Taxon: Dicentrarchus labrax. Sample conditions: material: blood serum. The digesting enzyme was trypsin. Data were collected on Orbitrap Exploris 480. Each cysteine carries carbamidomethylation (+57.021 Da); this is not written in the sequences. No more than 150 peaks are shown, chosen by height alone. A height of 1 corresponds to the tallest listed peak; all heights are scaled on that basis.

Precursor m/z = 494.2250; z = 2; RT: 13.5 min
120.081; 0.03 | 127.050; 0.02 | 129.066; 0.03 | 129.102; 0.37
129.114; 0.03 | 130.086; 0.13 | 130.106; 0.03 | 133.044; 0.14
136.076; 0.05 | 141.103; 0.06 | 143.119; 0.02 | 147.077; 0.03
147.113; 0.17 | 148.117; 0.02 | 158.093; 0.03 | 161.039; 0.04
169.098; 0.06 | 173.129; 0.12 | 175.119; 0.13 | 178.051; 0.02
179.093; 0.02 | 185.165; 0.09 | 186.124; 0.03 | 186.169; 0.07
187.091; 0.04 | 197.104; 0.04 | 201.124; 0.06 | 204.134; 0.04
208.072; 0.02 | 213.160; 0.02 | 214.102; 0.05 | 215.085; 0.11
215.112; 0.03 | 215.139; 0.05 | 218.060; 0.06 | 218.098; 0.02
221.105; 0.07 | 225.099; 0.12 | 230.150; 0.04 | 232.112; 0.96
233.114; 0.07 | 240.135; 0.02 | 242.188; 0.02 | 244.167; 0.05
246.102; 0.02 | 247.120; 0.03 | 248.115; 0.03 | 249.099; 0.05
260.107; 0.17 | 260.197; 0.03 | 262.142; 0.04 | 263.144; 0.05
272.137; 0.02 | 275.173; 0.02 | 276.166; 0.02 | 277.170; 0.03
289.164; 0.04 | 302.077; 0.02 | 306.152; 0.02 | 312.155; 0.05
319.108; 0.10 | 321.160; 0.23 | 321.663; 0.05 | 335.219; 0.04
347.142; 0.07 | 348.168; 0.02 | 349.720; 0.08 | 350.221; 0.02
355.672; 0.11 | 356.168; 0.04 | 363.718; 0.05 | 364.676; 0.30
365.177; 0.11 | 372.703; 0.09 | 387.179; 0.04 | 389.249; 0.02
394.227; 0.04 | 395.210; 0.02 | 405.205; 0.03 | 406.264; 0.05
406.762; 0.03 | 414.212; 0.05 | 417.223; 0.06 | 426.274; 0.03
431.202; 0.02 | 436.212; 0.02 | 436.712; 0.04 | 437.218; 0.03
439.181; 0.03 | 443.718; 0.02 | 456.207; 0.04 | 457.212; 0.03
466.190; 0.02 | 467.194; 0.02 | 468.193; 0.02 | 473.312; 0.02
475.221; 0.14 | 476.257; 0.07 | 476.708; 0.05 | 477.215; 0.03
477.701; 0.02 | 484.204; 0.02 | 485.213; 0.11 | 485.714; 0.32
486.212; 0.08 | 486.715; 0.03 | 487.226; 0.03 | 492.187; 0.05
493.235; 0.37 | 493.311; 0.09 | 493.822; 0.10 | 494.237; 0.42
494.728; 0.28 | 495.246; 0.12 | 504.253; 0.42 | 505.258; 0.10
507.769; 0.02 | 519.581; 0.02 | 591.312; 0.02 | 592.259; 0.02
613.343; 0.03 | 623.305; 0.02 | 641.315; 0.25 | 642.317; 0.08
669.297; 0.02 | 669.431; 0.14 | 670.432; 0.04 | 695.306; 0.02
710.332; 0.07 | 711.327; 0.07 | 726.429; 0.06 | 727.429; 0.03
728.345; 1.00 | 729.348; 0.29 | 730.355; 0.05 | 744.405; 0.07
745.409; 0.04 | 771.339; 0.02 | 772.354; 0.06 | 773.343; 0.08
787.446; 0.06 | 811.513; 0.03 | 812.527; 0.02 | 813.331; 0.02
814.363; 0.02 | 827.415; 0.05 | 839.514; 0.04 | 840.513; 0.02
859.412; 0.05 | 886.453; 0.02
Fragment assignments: 728.345 = y6 | 232.112 = a2 | 504.253 = y4 | 485.714 = prec-NH3++ | 364.676 = y6++ | 729.348 = y6 iso1 | 641.315 = y5 | 321.160 = y5++ | 260.107 = b2 | 133.044 = a1 | 175.119 = y1 | 225.099 = internal SH | 365.177 = y6++ iso1 | 355.672 = y6-H2O++ | 505.258 = y4 iso1 | 486.212 = prec-NH3++ iso1 | 642.317 = y5 iso1 | 233.114 = a2 iso1 | 711.327 = y6-NH3 | 347.142 = b3 | 710.332 = y6-H2O | 417.223 = y3 | 414.212 = y7++ | 321.663 = y5++ iso1 | 827.415 = y7 | 312.155 = y5-H2O++ | 730.355 = y6 iso2 | 456.207 = a4 | 356.168 = y6-NH3++ | 289.164 = y2 | 197.104 = internal SH-CO | 129.114 = immonium R | 487.226 = y4-NH3 | 158.093 = y1-NH3 | 405.205 = y7-H2O++ | 486.715 = prec-NH3++ iso2 | 484.204 = b4 | 272.137 = y2-NH3 | 813.331 = b7 | 623.305 = y5-H2O | 466.190 = b4-H2O
Suggested sequence: CVSHSQNR (almost certain)
Mods: only the fixed ones | Theoretical neutral mass: 986.4352 Da | Share of listed intensity explained: 49% | From protein: Complement C4B (Chido/Rodgers blood group) (LOC127366977, A0A8C4ES51) | Position in protein: 1434-1441 | Protein's organism: Dicentrarchus labrax | Residues the ladder does not order: none